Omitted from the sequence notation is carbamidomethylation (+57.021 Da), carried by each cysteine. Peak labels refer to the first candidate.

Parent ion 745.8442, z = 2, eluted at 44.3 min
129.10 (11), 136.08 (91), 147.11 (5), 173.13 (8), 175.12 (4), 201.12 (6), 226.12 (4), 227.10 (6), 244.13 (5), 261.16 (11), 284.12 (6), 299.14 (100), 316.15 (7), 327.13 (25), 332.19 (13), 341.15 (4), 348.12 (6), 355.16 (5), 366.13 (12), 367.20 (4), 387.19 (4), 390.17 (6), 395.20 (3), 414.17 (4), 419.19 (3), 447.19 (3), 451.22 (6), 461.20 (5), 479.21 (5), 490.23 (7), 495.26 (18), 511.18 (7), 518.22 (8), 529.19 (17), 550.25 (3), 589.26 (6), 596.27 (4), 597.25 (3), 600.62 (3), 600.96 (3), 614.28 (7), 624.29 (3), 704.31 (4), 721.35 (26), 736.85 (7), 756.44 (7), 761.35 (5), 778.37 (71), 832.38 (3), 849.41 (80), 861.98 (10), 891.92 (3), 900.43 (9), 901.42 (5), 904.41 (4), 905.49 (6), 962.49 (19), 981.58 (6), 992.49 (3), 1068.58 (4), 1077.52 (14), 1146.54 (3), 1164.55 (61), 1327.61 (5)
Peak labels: 147.11 y1, 261.16 y2, 332.19 y3, 495.26 y4, 721.35 y6, 778.37 y7, 849.41 y8, 962.49 y9, 1077.52 y10, 1164.55 y11, 1327.61 y12, 327.13 b2, 414.17 b3, 529.19 b4, 129.10 y1-H2O, 244.13 y2-NH3, 761.35 y7-NH3, 832.38 y8-NH3, 1146.54 y11-H2O, 511.18 b4-H2O, 299.14 a2, 226.12 AGP internal, 227.10 PE internal, 284.12 GPE internal, 316.15 SDI internal, 348.12 YSD-H2O internal, 355.16 AGPE internal, 366.13 YSD internal, 387.19 SDIA internal, 390.17 PEY internal, 447.19 GPEY internal, 461.20 PEYA internal, 479.21 YSDI internal, 136.08 imm(Y)
Candidate: YYSDIAGPEYANK (confident)
Calculated monoisotopic mass: 1489.6725 Da | Precursor mass error: +0.9 ppm | Explained intensity: 81% | From protein: Mitochondrial phosphate carrier protein 3 (KIW84_033143, A0A9D5AZK3) | Residues: 154-166 | Protein's organism: Pisum sativum | Neutral mass: 1489.674 Da

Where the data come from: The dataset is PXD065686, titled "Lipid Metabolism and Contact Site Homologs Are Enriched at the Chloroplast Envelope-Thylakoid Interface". The material is from Lathyrus oleraceus. Experimental condition: material: chloroplast membrane fraction; extract: sucrose gradient membrane fraction, in-gel tryptic digest. The peptides come from proteins digested with trypsin. Recorded on Orbitrap Eclipse.